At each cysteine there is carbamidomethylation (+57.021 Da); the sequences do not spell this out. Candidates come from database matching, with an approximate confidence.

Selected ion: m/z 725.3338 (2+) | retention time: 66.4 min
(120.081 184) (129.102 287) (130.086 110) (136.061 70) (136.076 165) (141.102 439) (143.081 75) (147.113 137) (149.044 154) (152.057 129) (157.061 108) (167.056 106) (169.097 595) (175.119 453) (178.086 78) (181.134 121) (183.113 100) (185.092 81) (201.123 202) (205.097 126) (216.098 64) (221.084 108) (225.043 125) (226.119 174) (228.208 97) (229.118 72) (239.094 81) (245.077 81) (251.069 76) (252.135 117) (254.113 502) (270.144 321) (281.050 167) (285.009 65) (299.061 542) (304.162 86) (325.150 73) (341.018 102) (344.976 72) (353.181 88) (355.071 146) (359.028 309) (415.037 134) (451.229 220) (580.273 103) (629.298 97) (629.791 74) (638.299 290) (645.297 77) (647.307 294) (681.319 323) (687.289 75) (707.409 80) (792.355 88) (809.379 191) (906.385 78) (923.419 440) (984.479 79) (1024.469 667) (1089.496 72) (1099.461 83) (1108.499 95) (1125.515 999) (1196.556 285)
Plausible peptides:
#1 [+42.0106]-NPATTNQTEFER, probability 85%
Modifications: acetylation on the N-terminus; Error: -0.1 ppm; Share of listed intensity explained: 60%; From protein: Cyclin-dependent kinase 9 (CDK9, P50750); Position in protein: 359-370; Neutral mass: 1448.653 Da
Peak identities: {"175.119": "y_1 +R", "304.162": "y_2 +E", "451.229": "y_3 +F", "580.273": "y_4 +E", "681.319": "y_5 +T", "809.379": "y_6 +Q", "923.419": "y_7 +N", "1024.469": "y_8 +T", "1125.515": "y_9 +T", "1196.556": "y_10 +A", "647.307": "y_11++ +P", "157.061": "b_1 +[+42.0106]-N", "254.113": "b_2 +P", "325.150": "b_3 +A", "792.355": "y_6-NH3", "906.385": "y_7-NH3", "1108.499": "y_9-NH3", "638.299": "y_11-H2O++", "226.119": "a_2", "141.102": "internal PA-CO", "169.097": "internal PA", "216.098": "internal TN", "252.135": "internal PAT-H2O", "270.144": "internal PAT", "120.081": "immonium F"}

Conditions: In terms of species, the sample is from Homo sapiens. The study asks how acute myeloid leukemia cells become resistant to venetoclax and gilteritinib, with RAS pathway stimulation as the suspected cause. Kinome profiling by multiplexed kinase inhibitor bead enrichment compared MOLM-14 cells with wild type or G12C-mutant NRAS, either treatment-naive or venetoclax resistant. Experimental condition: strain: MOLM-14; material: cells; genotype: NRAS G12C; extract: multiplexed kinase inhibitor bead enrichment. Protease: trypsin. Instrument: Q Exactive HF, HCD.